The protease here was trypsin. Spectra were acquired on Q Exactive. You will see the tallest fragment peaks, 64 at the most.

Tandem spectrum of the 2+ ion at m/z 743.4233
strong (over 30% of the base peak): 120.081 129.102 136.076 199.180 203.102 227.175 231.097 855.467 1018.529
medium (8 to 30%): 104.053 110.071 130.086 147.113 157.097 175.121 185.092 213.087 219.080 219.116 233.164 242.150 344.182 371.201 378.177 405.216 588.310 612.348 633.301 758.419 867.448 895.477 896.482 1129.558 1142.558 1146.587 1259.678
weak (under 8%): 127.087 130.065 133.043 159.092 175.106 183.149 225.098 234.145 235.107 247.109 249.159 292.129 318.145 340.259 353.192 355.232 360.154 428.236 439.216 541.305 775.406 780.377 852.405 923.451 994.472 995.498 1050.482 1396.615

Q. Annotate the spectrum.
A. 175.121 (y1) | 588.310 (y5) | 758.419 (y7) | 855.467 (y8) | 428.236 (y8(2+)) | 1018.529 (y9) | 1146.587 (y10) | 1259.678 (y11) | 227.175 (b2) | 340.259 (b3) | 371.201 (y7-NH3(2+)) | 1129.558 (y10-NH3) | 199.180 (a2) | 242.150 (internal-GIA) | 318.145 (internal-YPG) | 355.232 (internal-ILQ) | 405.216 (internal-LQY) | 136.076 (imm Y)

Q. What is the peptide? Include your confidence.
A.
#1 IILQYPGIAINDR [0.99]
Apparently also in the isolation window: TELFQTVDLYEK [z=2] - 147.113 (y1) | 231.097 (b2) | 344.182 (b3) | 439.216 (y3) | 867.448 (y7) | 995.498 (y8)